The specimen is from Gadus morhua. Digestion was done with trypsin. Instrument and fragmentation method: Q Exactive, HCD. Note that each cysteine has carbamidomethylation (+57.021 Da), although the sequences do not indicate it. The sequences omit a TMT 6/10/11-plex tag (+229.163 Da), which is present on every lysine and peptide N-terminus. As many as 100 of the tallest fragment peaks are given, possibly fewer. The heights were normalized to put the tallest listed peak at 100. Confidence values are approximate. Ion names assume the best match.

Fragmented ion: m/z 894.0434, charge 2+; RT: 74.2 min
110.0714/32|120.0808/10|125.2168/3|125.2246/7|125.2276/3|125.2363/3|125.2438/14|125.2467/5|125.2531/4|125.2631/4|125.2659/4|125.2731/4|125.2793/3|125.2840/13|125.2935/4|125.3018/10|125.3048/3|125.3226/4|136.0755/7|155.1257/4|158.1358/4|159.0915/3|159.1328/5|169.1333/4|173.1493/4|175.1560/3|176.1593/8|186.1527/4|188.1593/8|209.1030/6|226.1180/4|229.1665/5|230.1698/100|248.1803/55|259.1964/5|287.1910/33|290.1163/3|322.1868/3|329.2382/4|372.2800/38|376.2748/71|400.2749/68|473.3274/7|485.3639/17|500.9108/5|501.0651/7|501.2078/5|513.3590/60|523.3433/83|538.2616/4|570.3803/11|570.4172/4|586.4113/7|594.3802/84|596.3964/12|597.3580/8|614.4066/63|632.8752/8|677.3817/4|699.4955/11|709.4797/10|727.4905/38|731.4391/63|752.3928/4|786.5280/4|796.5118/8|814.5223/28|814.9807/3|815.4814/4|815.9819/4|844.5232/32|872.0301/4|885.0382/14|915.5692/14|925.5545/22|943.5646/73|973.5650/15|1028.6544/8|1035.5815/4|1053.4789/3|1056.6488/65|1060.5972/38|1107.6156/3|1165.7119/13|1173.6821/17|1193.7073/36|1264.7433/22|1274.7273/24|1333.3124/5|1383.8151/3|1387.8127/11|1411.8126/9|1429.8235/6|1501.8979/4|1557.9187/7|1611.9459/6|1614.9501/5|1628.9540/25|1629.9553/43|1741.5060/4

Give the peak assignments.
y1 +K (376.2748), y2 +F (523.3433), y3 +A (594.3802), y4 +H (731.4391), y5 +L (844.5232), y6 +E (973.5650), y7 +S (1060.5972), y8 +L (1173.6821), y9 +T (1274.7273), y10 +L (1387.8127), b1 +G (287.1910), b2 +L (400.2749), b3 +L (513.3590), b4 +T (614.4066), b5 +L (727.4905), b6 +S (814.5223), b7 +E (943.5646), b8 +L (1056.6488), b9 +H (1193.7073), b9^2+ (597.3580), b10 +A (1264.7433), b10^2+ (632.8752), b11 +F (1411.8126), b4-H2O (596.3964), b5-H2O (709.4797), b6-H2O (796.5118), b7-H2O (925.5545), a1 (259.1964), a2 (372.2800), a3 (485.3639), a4 (586.4113), a5 (699.4955), a6 (786.5280), a7 (915.5692), a8 (1028.6544), a9 (1165.7119), a11 (1383.8151), parent-H2O^2+ (885.0382), HA internal (209.1030), LHA internal (322.1868), imm. H (110.0714), imm. F (120.0808), tag ion (230.1698)

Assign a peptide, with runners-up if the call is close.
1) GLLTLSELHAFK (prob. 99%)

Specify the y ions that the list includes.
y1, y2, y3, y4, y5, y6, y7, y8, y9 and y10.

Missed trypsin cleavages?
Missed cleavages: none.

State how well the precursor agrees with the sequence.
With a calculated m/z of 894.0452, the error comes to -2.0 ppm.